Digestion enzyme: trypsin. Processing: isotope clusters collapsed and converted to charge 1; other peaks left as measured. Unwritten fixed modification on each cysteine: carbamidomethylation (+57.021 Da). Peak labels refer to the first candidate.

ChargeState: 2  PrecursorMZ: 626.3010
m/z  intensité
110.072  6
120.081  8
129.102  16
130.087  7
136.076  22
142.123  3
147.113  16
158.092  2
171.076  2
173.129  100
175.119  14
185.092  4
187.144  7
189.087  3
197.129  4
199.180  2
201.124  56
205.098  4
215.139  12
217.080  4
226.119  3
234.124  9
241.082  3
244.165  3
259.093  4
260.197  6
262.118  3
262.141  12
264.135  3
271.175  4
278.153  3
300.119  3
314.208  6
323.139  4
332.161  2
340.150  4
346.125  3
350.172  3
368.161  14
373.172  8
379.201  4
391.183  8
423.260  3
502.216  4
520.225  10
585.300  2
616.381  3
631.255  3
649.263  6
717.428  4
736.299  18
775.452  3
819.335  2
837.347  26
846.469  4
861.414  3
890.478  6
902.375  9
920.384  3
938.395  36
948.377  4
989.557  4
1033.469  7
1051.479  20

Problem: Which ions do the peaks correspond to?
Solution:
* 129.102 = y1-H2O
* 130.087 = y1-NH3
* 147.113 = y1
* 171.076 = int(TS-H2O)
* 173.129 = a2
* 187.144 = int(LT-CO)
* 189.087 = int(TS)
* 197.129 = int(LT-H2O)
* 201.124 = b2
* 215.139 = int(LT)
* 217.080 = int(SE)
* 241.082 = int(EE-H2O)
* 259.093 = int(EE)
* 262.141 = y2
* 314.208 = b3
* 346.125 = int(SEE)
* 373.172 = y3-H2O
* 391.183 = y3
* 502.216 = y4-H2O
* 520.225 = y4
* 631.255 = y5-H2O
* 649.263 = y5
* 736.299 = y6
* 819.335 = y7-H2O
* 837.347 = y7
* 861.414 = b8
* 920.384 = y8-H2O
* 938.395 = y8
* 1033.469 = y9-H2O
* 1051.479 = y9

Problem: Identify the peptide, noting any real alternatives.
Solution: SLLTTSEEEDK 99%

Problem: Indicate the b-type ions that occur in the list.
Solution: b2, b3 and b8.